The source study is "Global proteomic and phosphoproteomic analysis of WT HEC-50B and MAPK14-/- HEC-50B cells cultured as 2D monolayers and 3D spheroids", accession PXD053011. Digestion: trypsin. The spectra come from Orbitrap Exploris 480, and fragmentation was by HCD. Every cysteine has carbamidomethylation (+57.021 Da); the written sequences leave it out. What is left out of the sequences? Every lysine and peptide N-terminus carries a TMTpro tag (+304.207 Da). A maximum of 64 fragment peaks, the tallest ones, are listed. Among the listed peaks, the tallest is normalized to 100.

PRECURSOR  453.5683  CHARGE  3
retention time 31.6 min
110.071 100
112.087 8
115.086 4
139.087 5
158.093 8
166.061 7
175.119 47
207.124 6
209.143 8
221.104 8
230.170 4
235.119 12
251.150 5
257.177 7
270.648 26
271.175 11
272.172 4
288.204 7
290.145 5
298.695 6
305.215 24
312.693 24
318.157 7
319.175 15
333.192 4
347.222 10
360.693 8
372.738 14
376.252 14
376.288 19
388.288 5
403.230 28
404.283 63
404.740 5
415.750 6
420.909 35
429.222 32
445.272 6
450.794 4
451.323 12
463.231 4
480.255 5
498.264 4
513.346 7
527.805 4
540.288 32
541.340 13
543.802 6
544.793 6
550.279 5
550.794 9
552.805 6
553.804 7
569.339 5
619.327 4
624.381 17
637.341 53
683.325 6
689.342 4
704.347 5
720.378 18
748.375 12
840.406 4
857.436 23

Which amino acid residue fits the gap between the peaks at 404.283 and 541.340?
It works out to 137.057, which fits histidine (H) (residue mass 137.059).

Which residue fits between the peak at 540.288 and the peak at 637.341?
The peaks are 97.053 apart, matching proline (P) with residue mass 97.053.

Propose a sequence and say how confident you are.
- VHT(+79.97)PHLDR - 0.99

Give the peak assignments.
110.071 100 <imm(H)>
112.087 8 <imm(R-NH3)>
115.086 4 <unknown>
139.087 5 <unknown>
158.093 8 <y1-NH3>
166.061 7 <unknown>
175.119 47 <y1>
207.124 6 <int PH-CO>
209.143 8 <unknown>
221.104 8 <unknown>
230.170 4 <unknown>
235.119 12 <int PH>
251.150 5 <int HL>
257.177 7 <unknown>
270.648 26 <y4^2+>
271.175 11 <b2^2+>
272.172 4 <unknown>
288.204 7 <unknown>
290.145 5 <y2>
298.695 6 <unknown>
305.215 24 <cleaved tag>
312.693 24 <b3-H3PO4^2+>
318.157 7 <unknown>
319.175 15 <y5^2+>
333.192 4 <unknown>
347.222 10 <unknown>
360.693 8 <y6-H3PO4^2+>
372.738 14 <unknown>
376.252 14 <unknown>
376.288 19 <a1>
388.288 5 <unknown>
403.230 28 <y3>
404.283 63 <b1>
404.740 5 <unknown>
415.750 6 <unknown>
420.909 35 <parent-H3PO4^3+>
429.222 32 <y7-H3PO4^2+>
445.272 6 <unknown>
450.794 4 <unknown>
451.323 12 <unknown>
463.231 4 <int PHLD>
480.255 5 <unknown>
498.264 4 <unknown>
513.346 7 <a2>
527.805 4 <unknown>
540.288 32 <y4>
541.340 13 <b2>
543.802 6 <b7-H3PO4^2+>
544.793 6 <unknown>
550.279 5 <unknown>
550.794 9 <unknown>
552.805 6 <unknown>
553.804 7 <unknown>
569.339 5 <unknown>
619.327 4 <y5-H2O>
624.381 17 <b3-H3PO4>
637.341 53 <y5>
683.325 6 <unknown>
689.342 4 <unknown>
704.347 5 <b3-H2O>
720.378 18 <y6-H3PO4>
748.375 12 <unknown>
840.406 4 <unknown>
857.436 23 <y7-H3PO4>

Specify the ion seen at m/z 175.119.
The identity of the m/z 175.119 peak is y1: the last residue (R), charge 1+.

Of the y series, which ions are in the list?
y1, y2, y3, y4 and y5.

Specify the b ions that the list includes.
b1 and b2.